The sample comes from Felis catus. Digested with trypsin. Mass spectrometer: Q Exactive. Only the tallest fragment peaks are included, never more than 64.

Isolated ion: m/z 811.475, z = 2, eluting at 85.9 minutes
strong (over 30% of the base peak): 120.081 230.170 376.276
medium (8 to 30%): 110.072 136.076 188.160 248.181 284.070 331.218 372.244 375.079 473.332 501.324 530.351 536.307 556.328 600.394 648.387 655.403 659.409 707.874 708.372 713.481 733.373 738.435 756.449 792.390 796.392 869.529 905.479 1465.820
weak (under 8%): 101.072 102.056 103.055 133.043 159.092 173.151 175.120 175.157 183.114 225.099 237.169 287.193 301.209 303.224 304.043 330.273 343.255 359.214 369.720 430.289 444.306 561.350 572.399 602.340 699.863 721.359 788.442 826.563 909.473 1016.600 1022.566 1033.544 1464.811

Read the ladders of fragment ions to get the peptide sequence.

The precursor is at m/z 811.475, its charge is 2+, and its neutral mass is 1620.935 Da.

y series (read from the C-terminus; start 19.018, water plus a proton):
y1 376.276: +357.258 = K(+229.16)
y2 536.307: +160.031 = C(+57.02)
y4 796.392: +260.085 = a gap (could be E + M, in either order)
y5 909.473: +113.081 = L/I
y6 1022.566: +113.093 = L/I
From the final y ion to the whole peptide (MH+): 599.38 = a gap, left open

The b ladder begins at 1.007 (a proton) and is read from the N-terminus:
b1 331.218: +330.211 = T with the terminal +229.16
b2 444.306: +113.088 = L/I
b3 501.324: +57.018 = G
b4 600.394: +99.070 = V
b5 713.481: +113.087 = L/I
b6 826.563: +113.082 = L/I

So far the sequence reads (+229.16)-TLGVLL[260.085]C(+57.02)K(+229.16), with masses in place of the unread parts. L is written for L/I.

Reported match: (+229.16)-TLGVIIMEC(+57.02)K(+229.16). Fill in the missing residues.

260.085: ME, 260.083 by calculation
The whole peptide comes to 1620.935 Da, against 1620.935 measured.

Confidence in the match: 0.99
Annotated peaks: y1+ 376.276, y2+ 536.307, y4+ 796.392, y5+ 909.473, y6+ 1022.566, b1+ 331.218, b2+ 444.306, b3+ 501.324, b4+ 600.394, b5+ 713.481, b6+ 826.563, a1+ 303.224, a3+ 473.332, a4+ 572.399, imm. E 102.056, imm. C(cam) 133.043, intact tag 230.170